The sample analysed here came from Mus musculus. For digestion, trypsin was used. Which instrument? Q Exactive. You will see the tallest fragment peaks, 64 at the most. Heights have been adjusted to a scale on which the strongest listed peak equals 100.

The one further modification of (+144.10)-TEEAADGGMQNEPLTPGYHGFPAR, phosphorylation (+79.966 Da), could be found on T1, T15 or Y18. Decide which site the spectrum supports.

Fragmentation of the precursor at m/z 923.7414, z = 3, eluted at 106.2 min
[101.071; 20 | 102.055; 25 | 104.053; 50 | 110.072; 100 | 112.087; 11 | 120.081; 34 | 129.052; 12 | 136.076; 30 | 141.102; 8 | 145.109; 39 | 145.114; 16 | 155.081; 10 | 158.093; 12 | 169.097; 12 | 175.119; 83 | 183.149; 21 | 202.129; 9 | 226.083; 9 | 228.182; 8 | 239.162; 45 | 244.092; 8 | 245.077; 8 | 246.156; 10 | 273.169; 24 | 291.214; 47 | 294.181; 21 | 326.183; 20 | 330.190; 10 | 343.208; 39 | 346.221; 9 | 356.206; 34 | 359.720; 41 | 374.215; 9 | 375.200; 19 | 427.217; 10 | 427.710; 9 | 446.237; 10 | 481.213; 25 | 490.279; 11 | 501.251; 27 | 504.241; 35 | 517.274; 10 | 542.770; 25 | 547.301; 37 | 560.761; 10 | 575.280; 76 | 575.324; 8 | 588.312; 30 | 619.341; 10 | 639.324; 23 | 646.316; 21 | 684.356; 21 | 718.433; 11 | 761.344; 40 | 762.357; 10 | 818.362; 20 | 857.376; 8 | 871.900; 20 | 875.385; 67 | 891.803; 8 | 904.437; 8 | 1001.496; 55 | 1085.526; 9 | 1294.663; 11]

Compatible with y9++ at 501.251, y8+ at 904.437 and y9+ at 1001.496: T15. Not compatible: Y18. T15 fits b4+ at 575.280, b6+ at 761.344 and b8+ at 875.385; the alternative, T1, fails to. It sits on T15: (+144.10)-TEEAADGGMQNEPLT(+79.97)PGYHGFPAR.

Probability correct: 99%
Peaks accounted for: Q immonium = 101.071 | E immonium = 102.055 | M immonium = 104.053 | H immonium = 110.072 | R-NH3 immonium = 112.087 | F immonium = 120.081 | Y immonium = 136.076 | PA-CO internal = 141.102 | tag ion = 145.109 | PG internal = 155.081 | y1-NH3+ = 158.093 | PA internal = 169.097 | y1+ = 175.119 | NE-H2O internal = 226.083 | NE internal = 244.092 | b1+ = 246.156 | y3-NH3+ = 326.183 | y3+ = 343.208 | b2+ = 375.200 | y4+ = 490.279 | y9++ = 501.251 | b3+ = 504.241 | y10-H3PO4++ = 542.770 | y5+ = 547.301 | b4+ = 575.280 | b5+ = 646.316 | y6+ = 684.356 | b6+ = 761.344 | b7+ = 818.362 | b8-H2O+ = 857.376 | b8+ = 875.385 | y8+ = 904.437 | y9+ = 1001.496 | y12-H3PO4+ = 1294.663